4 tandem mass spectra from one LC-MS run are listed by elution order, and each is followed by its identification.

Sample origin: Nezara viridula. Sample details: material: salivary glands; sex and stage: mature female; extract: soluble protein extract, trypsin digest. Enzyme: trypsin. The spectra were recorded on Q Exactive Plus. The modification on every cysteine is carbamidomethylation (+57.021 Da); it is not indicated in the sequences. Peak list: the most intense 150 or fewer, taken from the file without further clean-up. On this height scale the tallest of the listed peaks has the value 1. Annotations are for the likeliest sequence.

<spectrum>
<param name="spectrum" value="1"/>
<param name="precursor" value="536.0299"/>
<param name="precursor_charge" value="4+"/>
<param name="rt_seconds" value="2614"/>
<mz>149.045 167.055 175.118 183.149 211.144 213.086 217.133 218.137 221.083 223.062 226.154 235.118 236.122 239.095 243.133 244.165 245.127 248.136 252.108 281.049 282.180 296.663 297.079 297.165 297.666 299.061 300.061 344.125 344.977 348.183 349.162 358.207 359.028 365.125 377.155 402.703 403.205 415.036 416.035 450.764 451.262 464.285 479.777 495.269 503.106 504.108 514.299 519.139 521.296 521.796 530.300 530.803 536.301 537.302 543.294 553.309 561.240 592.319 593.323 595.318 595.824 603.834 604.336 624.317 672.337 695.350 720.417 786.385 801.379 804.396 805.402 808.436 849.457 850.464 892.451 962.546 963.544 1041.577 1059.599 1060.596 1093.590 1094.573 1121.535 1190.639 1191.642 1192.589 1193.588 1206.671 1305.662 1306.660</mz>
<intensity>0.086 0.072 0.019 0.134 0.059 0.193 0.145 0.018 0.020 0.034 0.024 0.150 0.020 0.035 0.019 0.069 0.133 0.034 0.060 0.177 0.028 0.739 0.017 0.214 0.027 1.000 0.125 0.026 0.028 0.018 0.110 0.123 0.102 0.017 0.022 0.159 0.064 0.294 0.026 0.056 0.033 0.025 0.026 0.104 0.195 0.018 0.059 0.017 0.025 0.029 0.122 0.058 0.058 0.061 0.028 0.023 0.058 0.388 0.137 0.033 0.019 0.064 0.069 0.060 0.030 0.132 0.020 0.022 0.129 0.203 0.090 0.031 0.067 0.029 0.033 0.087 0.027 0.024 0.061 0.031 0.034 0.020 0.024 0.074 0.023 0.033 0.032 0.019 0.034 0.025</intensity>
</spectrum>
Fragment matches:
m/z 244.165: y2
m/z 495.269: y4
m/z 248.136: y4++
m/z 592.319: y5
m/z 296.663: y5++
m/z 804.396: y7
m/z 402.703: y7++
m/z 245.127: b2
m/z 358.207: b3
m/z 553.309: b9++
m/z 1206.671: b10
m/z 603.834: b10++
m/z 892.451: b15++
m/z 226.154: y2-H2O
m/z 786.385: y7-H2O
m/z 595.318: b10-NH3++
m/z 217.133: a2
m/z 282.180: int PLA
m/z 344.125: int MPD
m/z 349.162: int PHN
m/z 561.240: int PDPHN
m/z 218.137: a2 isotope
m/z 297.165: y5++ isotope
m/z 297.666: y5++ 2nd isotope
m/z 403.205: y7++ isotope
m/z 593.323: y5 isotope
m/z 595.824: b10-NH3++ isotope
m/z 604.336: b10++ isotope
m/z 805.402: y7 isotope
Candidate sequences:
#1 FPLAIRPFYTMPDPHNPK: 0.99
Chemical formula: C102H149N25O24S
Monoisotopic mass: 2140.0928 Da
Bonds covered: 9 of 17
Taxon: Nezara viridula
Observed mass: 2140.090 Da

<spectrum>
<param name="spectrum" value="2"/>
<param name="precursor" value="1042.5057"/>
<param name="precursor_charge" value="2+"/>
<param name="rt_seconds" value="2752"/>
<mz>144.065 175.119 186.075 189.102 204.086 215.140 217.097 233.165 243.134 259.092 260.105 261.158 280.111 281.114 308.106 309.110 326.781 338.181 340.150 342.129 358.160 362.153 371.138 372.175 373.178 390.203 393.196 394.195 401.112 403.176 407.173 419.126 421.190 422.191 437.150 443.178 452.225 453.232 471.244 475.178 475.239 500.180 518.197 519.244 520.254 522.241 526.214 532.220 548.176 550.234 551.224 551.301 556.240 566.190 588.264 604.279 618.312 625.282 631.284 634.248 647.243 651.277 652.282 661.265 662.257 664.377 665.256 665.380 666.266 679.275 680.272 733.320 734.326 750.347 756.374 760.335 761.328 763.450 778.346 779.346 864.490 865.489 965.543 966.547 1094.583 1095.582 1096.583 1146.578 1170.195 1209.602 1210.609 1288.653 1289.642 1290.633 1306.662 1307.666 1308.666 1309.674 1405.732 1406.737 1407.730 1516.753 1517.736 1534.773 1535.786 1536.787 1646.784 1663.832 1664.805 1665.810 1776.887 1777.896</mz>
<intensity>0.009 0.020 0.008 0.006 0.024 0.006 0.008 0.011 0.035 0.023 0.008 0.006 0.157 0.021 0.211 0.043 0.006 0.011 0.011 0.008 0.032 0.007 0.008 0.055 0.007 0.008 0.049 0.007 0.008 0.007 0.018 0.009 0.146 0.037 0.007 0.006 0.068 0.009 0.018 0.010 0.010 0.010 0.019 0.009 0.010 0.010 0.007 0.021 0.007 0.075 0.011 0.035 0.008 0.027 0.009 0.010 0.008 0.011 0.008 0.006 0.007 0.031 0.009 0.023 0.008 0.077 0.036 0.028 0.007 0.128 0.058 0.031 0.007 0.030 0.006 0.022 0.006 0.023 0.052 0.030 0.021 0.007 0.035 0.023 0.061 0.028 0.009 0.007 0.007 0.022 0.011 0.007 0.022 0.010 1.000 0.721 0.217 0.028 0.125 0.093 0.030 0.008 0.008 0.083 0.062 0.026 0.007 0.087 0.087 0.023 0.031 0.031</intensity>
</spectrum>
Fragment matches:
m/z 175.119: y1
m/z 338.181: y2
m/z 452.225: y3
m/z 664.377: y5
m/z 763.450: y6
m/z 864.490: y7
m/z 965.543: y8
m/z 1094.583: y9
m/z 1209.602: y10
m/z 1306.662: y11
m/z 1405.732: y12
m/z 1534.773: y13
m/z 1663.832: y14
m/z 1776.887: y15
m/z 308.106: b2
m/z 421.190: b3
m/z 550.234: b4
m/z 679.275: b5
m/z 778.346: b6
m/z 1288.653: y11-H2O
m/z 1289.642: y11-NH3
m/z 1516.753: y13-H2O
m/z 1517.736: y13-NH3
m/z 1646.784: y14-NH3
m/z 403.176: b3-H2O
m/z 532.220: b4-H2O
m/z 661.265: b5-H2O
m/z 760.335: b6-H2O
m/z 280.111: a2
m/z 393.196: a3
m/z 522.241: a4
m/z 651.277: a5
m/z 750.347: a6
m/z 215.140: int IE-CO
m/z 233.165: int FI-CO
m/z 243.134: int IE
m/z 259.092: int EE
m/z 261.158: int FI
m/z 340.150: int EEV-H2O
m/z 342.129: int PDE
m/z 358.160: int EEV
m/z 372.175: int IEE
m/z 390.203: int FIE
m/z 443.178: int PDET
m/z 471.244: int IEEV
m/z 519.244: int FIEE
m/z 281.114: a2 isotope
m/z 309.110: b2 isotope
m/z 373.178: int IEE isotope
m/z 422.191: b3 isotope
m/z 453.232: y3 isotope
m/z 652.282: a5 isotope
m/z 665.380: y5 isotope
m/z 680.272: b5 isotope
m/z 779.346: b6 isotope
m/z 865.489: y7 isotope
m/z 966.547: y8 isotope
m/z 1095.582: y9 isotope
m/z 1096.583: y9 2nd isotope
m/z 1210.609: y10 isotope
m/z 1307.666: y11 isotope
m/z 1308.666: y11 2nd isotope
m/z 1309.674: y11 3rd isotope
m/z 1406.737: y12 isotope
m/z 1407.730: y12 2nd isotope
m/z 1535.786: y13 isotope
m/z 1536.787: y13 2nd isotope
m/z 1777.896: y15 isotope
Candidate sequences:
#1 CFIEEVPDETTVLVNYR: 0.99
Chemical formula: C92H142N22O31S
Monoisotopic mass: 2082.9932 Da
Bonds covered: 14 of 16
Taxon: Nezara viridula
Observed mass: 2082.997 Da

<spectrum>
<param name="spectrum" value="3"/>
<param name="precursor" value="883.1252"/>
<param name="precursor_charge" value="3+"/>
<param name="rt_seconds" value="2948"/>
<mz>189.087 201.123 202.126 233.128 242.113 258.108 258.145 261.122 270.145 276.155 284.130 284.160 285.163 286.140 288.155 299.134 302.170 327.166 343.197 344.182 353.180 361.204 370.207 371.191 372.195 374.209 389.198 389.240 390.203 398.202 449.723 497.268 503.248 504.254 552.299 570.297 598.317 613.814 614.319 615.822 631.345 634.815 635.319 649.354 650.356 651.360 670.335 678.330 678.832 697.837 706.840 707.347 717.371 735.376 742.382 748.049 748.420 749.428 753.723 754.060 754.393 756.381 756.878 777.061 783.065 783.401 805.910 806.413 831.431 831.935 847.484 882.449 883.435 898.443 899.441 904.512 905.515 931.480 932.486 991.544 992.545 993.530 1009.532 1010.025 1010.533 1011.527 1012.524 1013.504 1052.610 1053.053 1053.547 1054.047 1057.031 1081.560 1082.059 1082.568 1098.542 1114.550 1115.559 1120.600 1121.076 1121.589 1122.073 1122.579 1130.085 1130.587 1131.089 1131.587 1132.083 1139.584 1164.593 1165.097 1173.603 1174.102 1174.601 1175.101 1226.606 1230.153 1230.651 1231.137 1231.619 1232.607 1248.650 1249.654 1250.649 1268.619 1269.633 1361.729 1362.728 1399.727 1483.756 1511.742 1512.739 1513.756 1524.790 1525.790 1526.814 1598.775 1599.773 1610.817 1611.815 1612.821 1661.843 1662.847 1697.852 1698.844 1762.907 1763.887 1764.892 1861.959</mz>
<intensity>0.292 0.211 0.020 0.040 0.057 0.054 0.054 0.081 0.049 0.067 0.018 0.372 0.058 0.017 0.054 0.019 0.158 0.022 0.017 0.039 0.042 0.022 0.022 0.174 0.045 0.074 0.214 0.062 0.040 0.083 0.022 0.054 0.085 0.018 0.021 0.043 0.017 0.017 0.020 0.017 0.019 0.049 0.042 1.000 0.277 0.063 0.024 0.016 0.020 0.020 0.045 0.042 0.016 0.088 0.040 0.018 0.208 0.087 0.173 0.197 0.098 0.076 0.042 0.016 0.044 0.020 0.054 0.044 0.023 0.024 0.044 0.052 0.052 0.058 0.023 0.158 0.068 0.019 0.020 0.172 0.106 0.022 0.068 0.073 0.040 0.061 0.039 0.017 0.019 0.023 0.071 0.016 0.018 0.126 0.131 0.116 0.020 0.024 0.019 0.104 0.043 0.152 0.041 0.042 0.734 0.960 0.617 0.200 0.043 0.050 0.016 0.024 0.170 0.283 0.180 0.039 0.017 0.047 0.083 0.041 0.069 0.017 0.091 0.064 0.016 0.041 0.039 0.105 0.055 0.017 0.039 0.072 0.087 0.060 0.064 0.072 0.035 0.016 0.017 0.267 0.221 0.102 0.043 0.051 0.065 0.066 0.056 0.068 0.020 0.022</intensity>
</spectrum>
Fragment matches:
m/z 276.155: y2
m/z 389.240: y3
m/z 552.299: y4
m/z 649.354: y5
m/z 748.420: y6
m/z 847.484: y7
m/z 904.512: y8
m/z 991.544: y9
m/z 1120.600: y10
m/z 1248.650: y11
m/z 1361.729: y12
m/z 1524.790: y13
m/z 1661.843: y14
m/z 831.431: y14++
m/z 1762.907: y15
m/z 1861.959: y16
m/z 931.480: y16++
m/z 1009.532: y18++
m/z 1053.053: y19++
m/z 1081.560: y20++
m/z 1173.603: y22++
m/z 1230.153: y23++
m/z 189.087: b2
m/z 302.170: b3
m/z 389.198: b4
m/z 1399.727: b14
m/z 1130.085: b22++
m/z 258.145: y2-H2O
m/z 631.345: y5-H2O
m/z 1230.651: y11-H2O
m/z 1231.619: y11-NH3
m/z 615.822: y11-H2O++
m/z 1121.589: y21-NH3++
m/z 1164.593: y22-H2O++
m/z 284.160: b3-H2O
m/z 371.191: b4-H2O
m/z 1268.619: b13-H2O
m/z 634.815: b13-H2O++
m/z 1121.076: b22-H2O++
m/z 361.204: a4
m/z 201.123: int SL
m/z 233.128: int PY-CO
m/z 242.113: int SPG
m/z 258.108: int QE
m/z 261.122: int PY
m/z 270.145: int SLS-H2O
m/z 288.155: int SLS
m/z 299.134: int PGSG
m/z 343.197: int SGVV
m/z 374.209: int PYL
m/z 398.202: int PGSGV
m/z 497.268: int PGSGVV
m/z 503.248: int PYLE
m/z 202.126: int SL isotope
m/z 285.163: b3-H2O isotope
m/z 372.195: b4-H2O isotope
m/z 390.203: b4 isotope
m/z 504.254: int PYLE isotope
m/z 635.319: b13-H2O++ isotope
m/z 650.356: y5 isotope
m/z 651.360: y5 2nd isotope
m/z 749.428: y6 isotope
m/z 831.935: y14++ isotope
m/z 905.515: y8 isotope
m/z 992.545: y9 isotope
m/z 1010.025: y18++ isotope
m/z 1010.533: y18++ 2nd isotope
m/z 1082.059: y20++ isotope
m/z 1082.568: y20++ 2nd isotope
m/z 1130.587: b22++ isotope
m/z 1131.089: b22++ 2nd isotope
m/z 1131.587: b22++ 3rd isotope
m/z 1165.097: y22-H2O++ isotope
m/z 1174.102: y22++ isotope
m/z 1174.601: y22++ 2nd isotope
m/z 1175.101: y22++ 3rd isotope
m/z 1249.654: y11 isotope
m/z 1250.649: y11 2nd isotope
m/z 1269.633: b13-H2O isotope
m/z 1362.728: y12 isotope
m/z 1525.790: y13 isotope
m/z 1662.847: y14 isotope
Candidate sequences:
#1 TSLSPGSGVVTHYLQESGVVPYLEK: 0.99
Chemical formula: C119H187N29O39
Monoisotopic mass: 2646.3541 Da
Bonds covered: 21 of 24
Taxon: Nezara viridula
Observed mass: 2646.354 Da

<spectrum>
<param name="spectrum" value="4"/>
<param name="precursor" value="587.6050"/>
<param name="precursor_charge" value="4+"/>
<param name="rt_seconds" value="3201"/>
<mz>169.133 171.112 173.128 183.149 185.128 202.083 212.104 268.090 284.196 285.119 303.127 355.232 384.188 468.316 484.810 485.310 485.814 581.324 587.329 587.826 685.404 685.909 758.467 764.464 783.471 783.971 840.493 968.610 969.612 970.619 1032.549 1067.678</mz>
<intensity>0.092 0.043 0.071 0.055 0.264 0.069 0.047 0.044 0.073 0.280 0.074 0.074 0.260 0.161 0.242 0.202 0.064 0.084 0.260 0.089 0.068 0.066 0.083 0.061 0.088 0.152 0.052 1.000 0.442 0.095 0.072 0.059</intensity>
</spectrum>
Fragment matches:
m/z 758.467: y7
m/z 968.610: y9
m/z 484.810: y9++
m/z 1067.678: y10
m/z 685.404: y13++
m/z 783.471: y15++
m/z 840.493: y16++
m/z 185.128: b2
m/z 355.232: b4
m/z 468.316: b5
m/z 764.464: b8-H2O
m/z 171.112: int IG
m/z 202.083: int SN
m/z 212.104: int NP
m/z 284.196: int LIG
m/z 285.119: int NST-H2O
m/z 303.127: int NST
m/z 581.324: int PIAAEV
m/z 485.310: y9++ isotope
m/z 485.814: y9++ 2nd isotope
m/z 685.909: y13++ isotope
m/z 783.971: y15++ isotope
m/z 969.612: y9 isotope
m/z 970.619: y9 2nd isotope
Candidate sequences:
#1 ALIGIISNPVNSTVPIAAEVLKK: 0.90
Chemical formula: C107H187N27O31
Monoisotopic mass: 2346.3886 Da
Bonds covered: 9 of 22
Taxon: Nezara viridula
Observed mass: 2346.391 Da